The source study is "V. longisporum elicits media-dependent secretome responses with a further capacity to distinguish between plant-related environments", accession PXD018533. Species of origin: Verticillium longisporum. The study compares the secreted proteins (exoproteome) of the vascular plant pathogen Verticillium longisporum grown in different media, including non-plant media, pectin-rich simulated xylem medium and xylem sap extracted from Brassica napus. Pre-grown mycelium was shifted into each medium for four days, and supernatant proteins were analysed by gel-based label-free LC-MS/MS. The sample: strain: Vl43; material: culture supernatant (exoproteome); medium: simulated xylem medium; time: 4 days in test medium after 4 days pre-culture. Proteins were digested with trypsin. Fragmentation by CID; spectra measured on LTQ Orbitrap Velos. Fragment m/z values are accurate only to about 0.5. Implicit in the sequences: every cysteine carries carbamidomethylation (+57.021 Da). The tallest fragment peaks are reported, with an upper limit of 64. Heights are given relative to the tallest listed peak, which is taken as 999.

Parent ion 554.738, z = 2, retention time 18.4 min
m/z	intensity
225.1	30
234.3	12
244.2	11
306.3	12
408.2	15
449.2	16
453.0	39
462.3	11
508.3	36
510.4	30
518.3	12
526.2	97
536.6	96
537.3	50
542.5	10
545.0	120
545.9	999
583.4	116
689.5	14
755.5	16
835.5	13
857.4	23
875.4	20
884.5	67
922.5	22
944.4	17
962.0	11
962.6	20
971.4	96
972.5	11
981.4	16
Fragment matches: 545.9 is parent-H2O^2, 583.4 is y(4), 526.2 is b(5), 971.4 is y(8), 884.5 is y(7), 508.3 is b(5)-H2O, 225.1 is b(2), 857.4 is b(7)-H2O, 972.5 is y(8) M+1
Ranking:
1) HSEGDYWSK [confident]
Modified residues: none; Formula: C49H65N13O17; Calculated monoisotopic mass: 1107.4621 Da; Explained intensity: 72%; Backbone bonds with an ion: 3 of 8; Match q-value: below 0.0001